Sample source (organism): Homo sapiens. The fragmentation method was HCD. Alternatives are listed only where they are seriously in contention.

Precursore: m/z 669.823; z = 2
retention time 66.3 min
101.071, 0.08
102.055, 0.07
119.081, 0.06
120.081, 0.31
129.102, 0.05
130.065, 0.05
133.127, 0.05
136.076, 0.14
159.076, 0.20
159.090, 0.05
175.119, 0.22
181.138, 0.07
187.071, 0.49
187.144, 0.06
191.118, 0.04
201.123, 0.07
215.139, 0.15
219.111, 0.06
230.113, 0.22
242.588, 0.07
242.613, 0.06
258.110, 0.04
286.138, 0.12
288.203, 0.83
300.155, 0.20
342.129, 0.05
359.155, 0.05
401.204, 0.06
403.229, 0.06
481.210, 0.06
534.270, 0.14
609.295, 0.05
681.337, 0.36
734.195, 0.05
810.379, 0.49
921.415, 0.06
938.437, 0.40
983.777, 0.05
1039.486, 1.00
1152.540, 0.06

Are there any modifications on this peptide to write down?
None to report.

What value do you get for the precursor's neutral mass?
1337.631 Da, where the mass equals 2 times (m/z − 1.00728).

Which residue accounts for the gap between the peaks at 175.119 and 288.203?
That is a gap of 113.084, so it matches leucine or isoleucine (L/I) (residue mass 113.084).

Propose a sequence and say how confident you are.
DAITQEFMDLR (99%)

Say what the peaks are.
175.119 y1 +R, 288.203 y2 +L, 403.229 y3 +D, 534.270 y4 +M, 681.337 y5 +F, 810.379 y6 +E, 938.437 y7 +Q, 1039.486 y8 +T, 187.071 b2 +DA, 300.155 b3 +I, 401.204 b4 +T, 921.415 y7-NH3, 159.076 a2, 187.144 int IT-CO, 215.139 int IT, 230.113 int TQ, 258.110 int QE, 359.155 int TQE, 101.071 Q immonium, 102.055 E immonium, 120.081 F immonium

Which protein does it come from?
Microtubule-actin cross-linking factor 1, isoforms 1/2/3/4/5 (MACF1, Q9UPN3), residues 1379 to 1389.

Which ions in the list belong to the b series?
b2, b3 and b4.

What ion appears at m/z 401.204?
The peak at m/z 401.204 belongs to b4, i.e. the first 4 residues (DAIT), charge 1+.

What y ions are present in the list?
y1, y2, y3, y4, y5, y6, y7 and y8.